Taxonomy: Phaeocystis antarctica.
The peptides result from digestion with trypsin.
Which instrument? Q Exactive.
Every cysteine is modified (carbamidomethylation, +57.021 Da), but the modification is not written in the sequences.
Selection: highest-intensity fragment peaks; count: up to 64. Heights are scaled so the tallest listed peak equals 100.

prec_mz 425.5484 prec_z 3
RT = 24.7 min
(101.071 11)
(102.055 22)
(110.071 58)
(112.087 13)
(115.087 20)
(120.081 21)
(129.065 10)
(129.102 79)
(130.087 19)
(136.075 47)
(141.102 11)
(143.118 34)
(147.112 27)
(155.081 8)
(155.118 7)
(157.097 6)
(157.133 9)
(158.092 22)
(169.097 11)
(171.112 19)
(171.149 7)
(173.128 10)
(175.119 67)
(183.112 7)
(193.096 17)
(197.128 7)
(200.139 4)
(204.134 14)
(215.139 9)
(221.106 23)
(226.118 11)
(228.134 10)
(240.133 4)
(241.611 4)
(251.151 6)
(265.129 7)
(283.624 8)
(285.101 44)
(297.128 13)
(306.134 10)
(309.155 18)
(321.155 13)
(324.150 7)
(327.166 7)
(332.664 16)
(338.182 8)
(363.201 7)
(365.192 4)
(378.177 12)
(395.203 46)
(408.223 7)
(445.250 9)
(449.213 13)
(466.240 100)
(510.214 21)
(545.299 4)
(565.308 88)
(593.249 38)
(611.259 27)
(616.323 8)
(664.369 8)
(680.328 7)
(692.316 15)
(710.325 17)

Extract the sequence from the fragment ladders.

With a charge of 3+, the precursor at m/z 425.5484 amounts to 1273.623 Da as a neutral molecule.

Series: y; read from: C-terminus; start: water plus a proton (19.018):
y1 175.119: +156.101 = R
y2 338.182: +163.063 = Y
y3 395.203: +57.021 = G
y4 466.240: +71.037 = A
y5 565.308: +99.068 = V
What is left from the last y ion to MH+: 709.32 = residues not identified by this step

b ions in order from the N-terminus, measured from a proton (1.007):
b2 285.101: +284.094 = perhaps H + M(+15.99) (order unknown)
b4 510.214: +225.113 = perhaps P + Q (order unknown)
b5 611.259: +101.045 = T
b6 710.325: +99.066 = V

Together the steps give <284.094><225.113>TVVAGYR, with each open stretch written as its mass.

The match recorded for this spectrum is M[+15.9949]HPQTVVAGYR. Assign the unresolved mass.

M[+15.9949]H accounts for the 284.094 gap (calc. 284.094).
PQ accounts for the 225.113 gap (calc. 225.111).
The peptide's calculated mass is 1273.624 Da.

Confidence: confident
Ion assignments: 466.240 is y4, 565.308 is y5, 175.119 is y1, 110.071 is immonium H, 136.075 is immonium Y, 395.203 is y3, 285.101 is b2, 593.249 is b5-H2O, 143.118 is internal VA-CO, 611.259 is b5, 158.092 is y1-NH3, 510.214 is b4, 171.112 is internal VA, 309.155 is internal PQT-H2O, 710.325 is b6, 692.316 is b6-H2O, 321.155 is y2-NH3, 449.213 is y4-NH3, 297.128 is b5-H2O(2+), 112.087 is immonium R-NH3, 378.177 is y3-NH3, 101.071 is immonium Q, 226.118 is internal PQ, 228.134 is internal VAG, 129.065 is internal AG, 306.134 is b5(2+), 338.182 is y2, 327.166 is internal PQT